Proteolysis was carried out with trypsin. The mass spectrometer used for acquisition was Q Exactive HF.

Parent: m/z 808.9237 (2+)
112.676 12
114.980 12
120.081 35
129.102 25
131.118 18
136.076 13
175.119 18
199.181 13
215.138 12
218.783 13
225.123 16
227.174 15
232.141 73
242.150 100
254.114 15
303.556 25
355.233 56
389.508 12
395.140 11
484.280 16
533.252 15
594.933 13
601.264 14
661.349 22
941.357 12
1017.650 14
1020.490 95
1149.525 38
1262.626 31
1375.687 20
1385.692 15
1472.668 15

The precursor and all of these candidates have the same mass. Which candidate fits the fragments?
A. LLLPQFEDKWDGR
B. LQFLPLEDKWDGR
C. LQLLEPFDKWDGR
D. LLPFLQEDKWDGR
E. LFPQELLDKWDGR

The answer is C.

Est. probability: 0.99
Labelled peaks: F immonium 120.08, y1 175.12, int. LL-CO 199.18, b2-NH3 225.12, int. LL 227.17, y2 232.14, b2 242.15, b3 355.23, int. QLLE 484.28, y4 533.25, y5 661.35, y8 1020.49, y9 1149.53, y10 1262.63, y11 1375.69, b11 1385.69